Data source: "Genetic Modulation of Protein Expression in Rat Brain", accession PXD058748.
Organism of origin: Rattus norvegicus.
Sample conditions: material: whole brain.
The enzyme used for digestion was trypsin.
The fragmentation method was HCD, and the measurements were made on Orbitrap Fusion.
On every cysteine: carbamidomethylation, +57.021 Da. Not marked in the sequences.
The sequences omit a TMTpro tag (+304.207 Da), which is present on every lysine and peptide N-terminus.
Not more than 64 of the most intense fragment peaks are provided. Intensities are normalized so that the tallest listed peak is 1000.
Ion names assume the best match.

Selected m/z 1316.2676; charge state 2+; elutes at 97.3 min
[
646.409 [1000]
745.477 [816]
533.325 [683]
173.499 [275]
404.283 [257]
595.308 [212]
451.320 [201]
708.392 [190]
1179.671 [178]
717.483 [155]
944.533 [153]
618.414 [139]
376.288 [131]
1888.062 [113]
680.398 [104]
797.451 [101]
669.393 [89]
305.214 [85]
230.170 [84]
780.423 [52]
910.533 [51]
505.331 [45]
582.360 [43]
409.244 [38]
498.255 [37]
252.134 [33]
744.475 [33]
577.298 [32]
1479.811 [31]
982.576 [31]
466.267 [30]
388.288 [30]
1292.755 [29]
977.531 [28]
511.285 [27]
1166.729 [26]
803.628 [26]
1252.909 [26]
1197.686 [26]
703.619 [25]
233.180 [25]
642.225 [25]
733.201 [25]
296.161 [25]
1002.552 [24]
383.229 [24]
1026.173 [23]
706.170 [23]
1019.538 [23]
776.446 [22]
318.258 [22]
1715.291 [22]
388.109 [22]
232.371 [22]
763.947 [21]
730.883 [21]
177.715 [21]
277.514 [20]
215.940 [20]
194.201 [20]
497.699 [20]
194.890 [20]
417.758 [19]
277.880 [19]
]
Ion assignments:
296.161 internal PPT
305.214 tag ion
376.288 a1
383.229 internal IPTA
404.283 b1
409.244 internal PPTL
451.320 y1
466.267 internal PPTLG
498.255 internal PTLGE
505.331 a2
511.285 internal PTAIQ
533.325 b2
582.360 y2
595.308 internal PPTLGE
618.414 a3
646.409 b3
669.393 y3
717.483 a4
745.477 b4
780.423 y4-17
797.451 y4
910.533 y5
1179.671 y8
1292.755 y9
Proposed sequence: VELVPPTLGEIPTAIQSMK
Probability: 99%
Other contenders: nothing close
Mods: only the fixed ones | Theoretical neutral mass: 2630.5214 Da | Backbone bonds with an ion: 11 of 18 | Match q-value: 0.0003 | Organism: Rattus norvegicus | Observed mass: 2630.521 Da